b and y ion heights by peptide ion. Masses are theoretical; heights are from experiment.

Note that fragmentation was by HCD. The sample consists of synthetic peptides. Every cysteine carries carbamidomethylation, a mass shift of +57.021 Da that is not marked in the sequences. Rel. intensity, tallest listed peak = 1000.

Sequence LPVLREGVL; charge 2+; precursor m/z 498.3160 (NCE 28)
	mass_to_charge = 132.102 rel = 70 ann = y1
	mass_to_charge = 211.144 rel = 90 ann = b2
	mass_to_charge = 231.170 rel = 10 ann = y2
	mass_to_charge = 310.213 rel = 40 ann = b3
	mass_to_charge = 383.235 rel = 10 ann = b7^2
	mass_to_charge = 432.769 rel = 50 ann = b8^2
	mass_to_charge = 441.774 rel = 1000 ann = y8^2
	mass_to_charge = 573.336 rel = 60 ann = y5
	mass_to_charge = 686.420 rel = 260 ann = y6
	mass_to_charge = 765.462 rel = 30 ann = b7
	mass_to_charge = 785.488 rel = 340 ann = y7
	mass_to_charge = 864.530 rel = 70 ann = b8
	mass_to_charge = 882.541 rel = 270 ann = y8

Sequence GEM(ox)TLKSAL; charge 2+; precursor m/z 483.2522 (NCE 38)
	mass_to_charge = 132.102 rel = 1000 ann = y1
	mass_to_charge = 187.071 rel = 951 ann = b2
	mass_to_charge = 203.139 rel = 213 ann = y2
	mass_to_charge = 266.179 rel = 33 ann = y5^2
	mass_to_charge = 290.171 rel = 66 ann = y3
	mass_to_charge = 334.107 rel = 229 ann = b3
	mass_to_charge = 418.266 rel = 935 ann = y4
	mass_to_charge = 435.154 rel = 131 ann = b4
	mass_to_charge = 531.350 rel = 492 ann = y5
	mass_to_charge = 548.238 rel = 49 ann = b5
	mass_to_charge = 632.398 rel = 180 ann = y6
	mass_to_charge = 676.333 rel = 33 ann = b6
	mass_to_charge = 763.365 rel = 66 ann = b7
	mass_to_charge = 779.433 rel = 82 ann = y7
	mass_to_charge = 834.403 rel = 16 ann = b8

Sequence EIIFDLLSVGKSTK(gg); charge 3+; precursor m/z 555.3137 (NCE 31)
	mass_to_charge = 225.121 rel = 100 ann = y3^2
	mass_to_charge = 243.134 rel = 270 ann = b2
	mass_to_charge = 261.156 rel = 240 ann = y1
	mass_to_charge = 289.169 rel = 20 ann = y4^2
	mass_to_charge = 317.680 rel = 10 ann = y5^2
	mass_to_charge = 356.218 rel = 60 ann = b3
	mass_to_charge = 362.203 rel = 70 ann = y2
	mass_to_charge = 367.214 rel = 60 ann = y6^2
	mass_to_charge = 410.730 rel = 50 ann = y7^2
	mass_to_charge = 449.235 rel = 100 ann = y3
	mass_to_charge = 467.272 rel = 80 ann = y8^2
	mass_to_charge = 523.814 rel = 40 ann = y9^2
	mass_to_charge = 577.330 rel = 170 ann = y4
	mass_to_charge = 581.327 rel = 60 ann = y10^2
	mass_to_charge = 618.313 rel = 110 ann = b5
	mass_to_charge = 634.352 rel = 770 ann = y5
	mass_to_charge = 654.862 rel = 220 ann = y11^2
	mass_to_charge = 702.393 rel = 10 ann = b13^2
	mass_to_charge = 711.404 rel = 80 ann = y12^2
	mass_to_charge = 731.397 rel = 100 ann = b6
	mass_to_charge = 733.420 rel = 360 ann = y6
	mass_to_charge = 820.452 rel = 1000 ann = y7
	mass_to_charge = 844.482 rel = 20 ann = b7
	mass_to_charge = 933.536 rel = 250 ann = y8
	mass_to_charge = 1046.620 rel = 50 ann = y9
	mass_to_charge = 1161.647 rel = 60 ann = y10

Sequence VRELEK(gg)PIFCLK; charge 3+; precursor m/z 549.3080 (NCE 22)
	mass_to_charge = 147.113 rel = 30 ann = y1
	mass_to_charge = 256.177 rel = 20 ann = b2
	mass_to_charge = 260.197 rel = 10 ann = y2
	mass_to_charge = 314.177 rel = 10 ann = b5^2
	mass_to_charge = 389.220 rel = 470 ann = y6^2
	mass_to_charge = 420.228 rel = 30 ann = y3
	mass_to_charge = 435.246 rel = 950 ann = b6^2
	mass_to_charge = 483.772 rel = 80 ann = b7^2
	mass_to_charge = 498.303 rel = 60 ann = b4
	mass_to_charge = 510.289 rel = 130 ann = y7^2
	mass_to_charge = 540.314 rel = 200 ann = b8^2
	mass_to_charge = 567.296 rel = 210 ann = y4
	mass_to_charge = 613.848 rel = 20 ann = b9^2
	mass_to_charge = 627.346 rel = 240 ann = b5
	mass_to_charge = 680.380 rel = 80 ann = y5
	mass_to_charge = 750.406 rel = 40 ann = b11^2
	mass_to_charge = 777.433 rel = 1000 ann = y6
	mass_to_charge = 869.484 rel = 270 ann = b6
	mass_to_charge = 1019.571 rel = 10 ann = y7

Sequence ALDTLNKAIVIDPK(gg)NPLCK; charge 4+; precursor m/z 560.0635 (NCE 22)
	mass_to_charge = 147.113 rel = 20 ann = y1
	mass_to_charge = 185.128 rel = 210 ann = b2
	mass_to_charge = 259.144 rel = 20 ann = y4^2
	mass_to_charge = 300.155 rel = 50 ann = b3
	mass_to_charge = 307.143 rel = 30 ann = y2
	mass_to_charge = 316.165 rel = 10 ann = y5^2
	mass_to_charge = 378.716 rel = 20 ann = b7^2
	mass_to_charge = 401.203 rel = 20 ann = b4
	mass_to_charge = 414.235 rel = 70 ann = b8^2
	mass_to_charge = 433.236 rel = 30 ann = y10^3
	mass_to_charge = 437.234 rel = 20 ann = y6^2
	mass_to_charge = 470.777 rel = 40 ann = b9^2
	mass_to_charge = 470.931 rel = 20 ann = y11^3
	mass_to_charge = 485.761 rel = 670 ann = y7^2
	mass_to_charge = 514.287 rel = 20 ann = b5
	mass_to_charge = 517.280 rel = 130 ann = y4
	mass_to_charge = 520.311 rel = 60 ann = b10^2
	mass_to_charge = 543.274 rel = 200 ann = y8^2
	mass_to_charge = 575.322 rel = 40 ann = y14^3
	mass_to_charge = 576.853 rel = 10 ann = b11^2
	mass_to_charge = 599.816 rel = 190 ann = y9^2
	mass_to_charge = 613.017 rel = 50 ann = y15^3
	mass_to_charge = 631.323 rel = 90 ann = y5
	mass_to_charge = 634.366 rel = 20 ann = b12^2
	mass_to_charge = 646.700 rel = 100 ann = y16^3
	mass_to_charge = 649.350 rel = 250 ann = y10^2
	mass_to_charge = 685.042 rel = 1000 ann = y17^3
	mass_to_charge = 705.892 rel = 80 ann = y11^2
	mass_to_charge = 722.737 rel = 90 ann = y18^3
	mass_to_charge = 741.411 rel = 20 ann = y12^2
	mass_to_charge = 756.425 rel = 100 ann = b7
	mass_to_charge = 827.462 rel = 160 ann = b8
	mass_to_charge = 940.546 rel = 100 ann = b9
	mass_to_charge = 970.514 rel = 70 ann = y7
	mass_to_charge = 1039.615 rel = 40 ann = b10
	mass_to_charge = 1083.601 rel = 70 ann = y18^2
	mass_to_charge = 1085.541 rel = 50 ann = y8
	mass_to_charge = 1198.625 rel = 10 ann = y9

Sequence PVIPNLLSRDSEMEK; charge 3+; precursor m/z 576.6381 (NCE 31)
	mass_to_charge = 147.113 rel = 70 ann = y1
	mass_to_charge = 197.128 rel = 460 ann = b2
	mass_to_charge = 276.155 rel = 30 ann = y2
	mass_to_charge = 310.213 rel = 80 ann = b3
	mass_to_charge = 407.196 rel = 30 ann = y3
	mass_to_charge = 604.303 rel = 10 ann = y10^2
	mass_to_charge = 623.271 rel = 30 ann = y5
	mass_to_charge = 661.324 rel = 40 ann = y11^2
	mass_to_charge = 709.851 rel = 1000 ann = y12^2
	mass_to_charge = 766.393 rel = 380 ann = y13^2
	mass_to_charge = 815.927 rel = 100 ann = y14^2
	mass_to_charge = 981.431 rel = 20 ann = y8
	mass_to_charge = 1094.515 rel = 20 ann = y9
	mass_to_charge = 1321.642 rel = 10 ann = y11
	mass_to_charge = 1418.694 rel = 10 ann = y12

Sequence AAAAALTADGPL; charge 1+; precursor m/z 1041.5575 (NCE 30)
	mass_to_charge = 143.081 rel = 80 ann = b2
	mass_to_charge = 214.119 rel = 300 ann = b3
	mass_to_charge = 229.155 rel = 350 ann = y2
	mass_to_charge = 285.156 rel = 790 ann = b4
	mass_to_charge = 286.176 rel = 320 ann = y3
	mass_to_charge = 356.193 rel = 1000 ann = b5
	mass_to_charge = 401.203 rel = 200 ann = y4
	mass_to_charge = 469.277 rel = 520 ann = b6
	mass_to_charge = 472.240 rel = 150 ann = y5
	mass_to_charge = 570.325 rel = 260 ann = b7
	mass_to_charge = 573.288 rel = 180 ann = y6
	mass_to_charge = 686.372 rel = 110 ann = y7
	mass_to_charge = 756.389 rel = 90 ann = b9

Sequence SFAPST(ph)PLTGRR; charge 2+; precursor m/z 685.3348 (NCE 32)
	mass_to_charge = 175.119 rel = 310 ann = y1
	mass_to_charge = 235.108 rel = 520 ann = b2
	mass_to_charge = 306.145 rel = 220 ann = b3
	mass_to_charge = 331.220 rel = 20 ann = y2
	mass_to_charge = 350.217 rel = 570 ann = y6^2
	mass_to_charge = 388.242 rel = 100 ann = y3
	mass_to_charge = 403.198 rel = 70 ann = b4
	mass_to_charge = 489.289 rel = 120 ann = y4
	mass_to_charge = 532.766 rel = 550 ann = y9^2
	mass_to_charge = 568.285 rel = 240 ann = y10^2
	mass_to_charge = 699.426 rel = 1000 ann = y6
	mass_to_charge = 1064.525 rel = 200 ann = y9

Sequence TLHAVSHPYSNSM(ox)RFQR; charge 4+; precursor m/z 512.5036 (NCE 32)
	mass_to_charge = 175.119 rel = 130 ann = y1
	mass_to_charge = 215.139 rel = 150 ann = b2
	mass_to_charge = 303.178 rel = 30 ann = y2
	mass_to_charge = 352.198 rel = 300 ann = b3
	mass_to_charge = 373.701 rel = 100 ann = b7^2
	mass_to_charge = 377.195 rel = 90 ann = y5^2
	mass_to_charge = 420.711 rel = 30 ann = y6^2
	mass_to_charge = 423.235 rel = 90 ann = b4
	mass_to_charge = 434.540 rel = 1000 ann = y10^3
	mass_to_charge = 480.226 rel = 100 ann = y11^3
	mass_to_charge = 503.759 rel = 130 ann = b9^2
	mass_to_charge = 509.237 rel = 50 ann = y12^3
	mass_to_charge = 521.248 rel = 410 ann = y8^2
	mass_to_charge = 522.303 rel = 110 ann = b5
	mass_to_charge = 542.260 rel = 60 ann = y13^3
	mass_to_charge = 547.275 rel = 30 ann = b10^2
	mass_to_charge = 565.939 rel = 420 ann = y14^3
	mass_to_charge = 582.279 rel = 40 ann = b15^3
	mass_to_charge = 602.780 rel = 470 ann = y9^2
	mass_to_charge = 609.336 rel = 160 ann = b6
	mass_to_charge = 611.625 rel = 950 ann = y15^3
	mass_to_charge = 649.320 rel = 60 ann = y16^3
	mass_to_charge = 651.306 rel = 1000 ann = y10^2
	mass_to_charge = 719.836 rel = 90 ann = y11^2
	mass_to_charge = 746.394 rel = 110 ann = b7
	mass_to_charge = 763.352 rel = 190 ann = y12^2
	mass_to_charge = 812.886 rel = 190 ann = y13^2
	mass_to_charge = 848.405 rel = 160 ann = y14^2